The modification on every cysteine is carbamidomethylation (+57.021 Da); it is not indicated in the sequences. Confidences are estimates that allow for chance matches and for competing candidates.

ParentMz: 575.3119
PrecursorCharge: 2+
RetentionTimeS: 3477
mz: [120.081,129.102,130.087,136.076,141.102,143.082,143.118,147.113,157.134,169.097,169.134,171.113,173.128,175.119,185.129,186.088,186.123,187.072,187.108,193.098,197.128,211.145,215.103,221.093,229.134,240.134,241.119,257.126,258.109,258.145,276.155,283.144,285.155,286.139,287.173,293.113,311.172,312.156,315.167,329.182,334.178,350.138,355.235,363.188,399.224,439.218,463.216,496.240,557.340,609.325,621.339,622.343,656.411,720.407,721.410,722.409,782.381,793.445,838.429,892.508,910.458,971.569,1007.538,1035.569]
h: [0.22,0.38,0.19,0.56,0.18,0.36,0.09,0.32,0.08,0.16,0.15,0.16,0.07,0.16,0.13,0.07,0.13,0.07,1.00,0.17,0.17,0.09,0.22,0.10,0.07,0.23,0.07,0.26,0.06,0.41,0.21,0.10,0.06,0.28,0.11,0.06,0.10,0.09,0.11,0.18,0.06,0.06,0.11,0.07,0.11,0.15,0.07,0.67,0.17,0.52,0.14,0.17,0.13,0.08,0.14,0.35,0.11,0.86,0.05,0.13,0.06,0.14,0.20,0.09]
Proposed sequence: AAN[Deamidated]VALIGYEK
Match probability: 0.99
Mods: deamidation on N3 | Chemical formula: C52H84N12O17 | Precursor mass error: +1.3 ppm | Bond coverage: 9 of 10 | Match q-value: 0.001 | Precursor neutral mass: 1148.609 Da | Order not shown by the fragments: none
Peak assignments:
y1-H2O: 129.102
y1-NH3: 130.087
imm(Y): 136.076
b2: 143.082
internal VA-CO: 143.118
y1: 147.113
internal AL-CO: 157.134
internal VA: 171.113
internal AL: 185.129
internal AN[Deamidated]: 187.072
internal N[Deamidated]V-CO: 187.108
internal GY-CO: 193.098
internal N[Deamidated]V: 215.103
internal GY: 221.093
b3: 258.109
y2-H2O: 258.145
y2: 276.155
internal AN[Deamidated]V: 286.139
internal YE: 293.113
internal IGY: 334.178
internal GYE: 350.138
internal ALIG: 355.235
internal N[Deamidated]VAL: 399.224
y3: 439.218
internal IGYE: 463.216
y4: 496.240
y5: 609.325
y6: 722.409
y7: 793.445
y8: 892.508
y9: 1007.538

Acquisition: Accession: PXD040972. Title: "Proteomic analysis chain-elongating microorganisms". Conditions of this sample: organism: Clostridium kluyveri-dominated enrichment culture; material: cell pellet; medium: mineral medium. Proteins were cut into peptides with trypsin. The mass spectrometer used was Q Exactive, with HCD as the fragmentation method.